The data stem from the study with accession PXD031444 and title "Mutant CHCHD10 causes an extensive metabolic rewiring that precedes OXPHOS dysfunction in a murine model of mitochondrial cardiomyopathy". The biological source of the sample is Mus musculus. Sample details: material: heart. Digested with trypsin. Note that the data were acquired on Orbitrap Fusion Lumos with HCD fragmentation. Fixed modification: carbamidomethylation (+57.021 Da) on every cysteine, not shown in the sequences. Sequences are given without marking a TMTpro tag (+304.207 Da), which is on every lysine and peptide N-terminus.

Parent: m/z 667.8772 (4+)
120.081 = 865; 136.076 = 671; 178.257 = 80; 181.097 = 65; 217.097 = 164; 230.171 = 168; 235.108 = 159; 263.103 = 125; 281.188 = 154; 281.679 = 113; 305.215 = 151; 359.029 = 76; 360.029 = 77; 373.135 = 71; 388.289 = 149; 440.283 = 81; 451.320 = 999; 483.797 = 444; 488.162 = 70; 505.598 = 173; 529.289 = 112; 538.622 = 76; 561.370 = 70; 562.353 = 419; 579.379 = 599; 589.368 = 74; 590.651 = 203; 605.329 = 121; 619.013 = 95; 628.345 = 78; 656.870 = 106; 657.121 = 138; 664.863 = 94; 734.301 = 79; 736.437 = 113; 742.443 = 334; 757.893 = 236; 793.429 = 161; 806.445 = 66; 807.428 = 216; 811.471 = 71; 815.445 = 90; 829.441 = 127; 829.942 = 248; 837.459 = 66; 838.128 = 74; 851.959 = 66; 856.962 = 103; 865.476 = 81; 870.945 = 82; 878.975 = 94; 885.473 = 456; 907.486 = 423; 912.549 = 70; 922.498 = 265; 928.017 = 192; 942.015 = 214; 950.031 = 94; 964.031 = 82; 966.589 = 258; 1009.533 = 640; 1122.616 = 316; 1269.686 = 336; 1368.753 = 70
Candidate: NKDPLNETVVGLYQK with a calcium ion in place of two protons (+37.947 Da) (unlocalised) 90%
Observed mass: 2667.480 Da
Peaks accounted for:
ion	m/z
Y immonium	136.08
y2-NH3++	281.68
intact tag	305.22
y1+	451.32
b3++	483.80
y2-H2O+	561.37
y2-NH3+	562.35
y2+	579.38
y3+	742.44
b9++	829.44
b9++ 13C	829.94
y12++	851.96
b10++	878.98
b11++	907.49
y5+	912.55
b12++	964.03
b3+	966.59